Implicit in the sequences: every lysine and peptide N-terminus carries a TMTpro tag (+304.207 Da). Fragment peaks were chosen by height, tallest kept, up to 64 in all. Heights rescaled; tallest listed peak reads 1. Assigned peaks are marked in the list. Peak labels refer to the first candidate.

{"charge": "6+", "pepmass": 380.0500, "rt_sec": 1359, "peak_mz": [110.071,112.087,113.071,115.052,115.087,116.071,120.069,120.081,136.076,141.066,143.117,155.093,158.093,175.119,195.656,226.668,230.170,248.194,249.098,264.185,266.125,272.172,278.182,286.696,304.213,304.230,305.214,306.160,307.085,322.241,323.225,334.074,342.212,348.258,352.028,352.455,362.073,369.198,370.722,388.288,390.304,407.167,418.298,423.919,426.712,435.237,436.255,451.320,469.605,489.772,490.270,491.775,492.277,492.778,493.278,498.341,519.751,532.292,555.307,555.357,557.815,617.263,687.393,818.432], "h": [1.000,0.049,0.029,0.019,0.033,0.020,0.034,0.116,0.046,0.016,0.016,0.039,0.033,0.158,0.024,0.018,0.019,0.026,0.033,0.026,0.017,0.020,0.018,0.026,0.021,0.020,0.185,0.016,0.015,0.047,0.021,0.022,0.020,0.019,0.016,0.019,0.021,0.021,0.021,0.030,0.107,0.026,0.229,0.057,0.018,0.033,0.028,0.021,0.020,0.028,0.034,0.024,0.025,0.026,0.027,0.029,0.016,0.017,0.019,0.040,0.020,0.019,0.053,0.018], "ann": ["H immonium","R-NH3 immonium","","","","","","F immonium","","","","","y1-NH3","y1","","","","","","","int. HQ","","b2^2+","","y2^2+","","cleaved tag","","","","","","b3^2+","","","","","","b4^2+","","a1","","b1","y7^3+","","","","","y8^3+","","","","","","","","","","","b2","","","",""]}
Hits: {"IHQGEHFREVMKR": "confident"}
Calculated monoisotopic mass: 2274.2665 Da
Share of listed intensity explained: 64%
Source protein: Ubiquitin carboxyl-terminal hydrolase 7 (USP7, Q93009)
Organism: Homo sapiens
Observed mass: 2274.256 Da

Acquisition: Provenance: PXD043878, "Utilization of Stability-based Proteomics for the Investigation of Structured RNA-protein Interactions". The sample material stems from Homo sapiens. Recorded for this sample: strain: LNCaP; material: nuclear lysate. Enzyme: trypsin. MS instrument: Orbitrap Exploris 480 | fragmentation: HCD.